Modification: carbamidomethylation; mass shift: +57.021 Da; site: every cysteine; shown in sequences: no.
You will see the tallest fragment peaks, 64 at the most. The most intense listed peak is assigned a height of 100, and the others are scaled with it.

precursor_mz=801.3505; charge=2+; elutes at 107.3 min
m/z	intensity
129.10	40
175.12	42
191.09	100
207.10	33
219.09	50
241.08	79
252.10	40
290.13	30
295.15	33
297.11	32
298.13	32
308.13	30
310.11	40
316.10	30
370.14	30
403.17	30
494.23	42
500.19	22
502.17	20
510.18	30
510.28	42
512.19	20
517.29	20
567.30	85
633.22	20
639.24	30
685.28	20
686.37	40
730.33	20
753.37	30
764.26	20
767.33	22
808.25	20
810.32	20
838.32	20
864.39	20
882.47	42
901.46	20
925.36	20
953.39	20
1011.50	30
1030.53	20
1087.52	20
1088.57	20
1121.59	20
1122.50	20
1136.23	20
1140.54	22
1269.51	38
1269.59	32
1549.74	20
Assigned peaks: y4 at 510.28, y5 at 567.30, y8 at 882.47, y9 at 1011.50, y10 at 1140.54, y11 at 1269.59, b3-NH3 at 316.10, a2 at 191.09
Ranked matches:
- M(+15.99)ANEEEESVGSYIK 0.90
Chemical formula: C66H104N16O28S
Mass error: -3.9 ppm

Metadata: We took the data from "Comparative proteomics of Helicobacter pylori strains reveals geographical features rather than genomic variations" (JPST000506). Recorded for this sample: organism: Helicobacter pylori. Proteolytic enzyme: trypsin.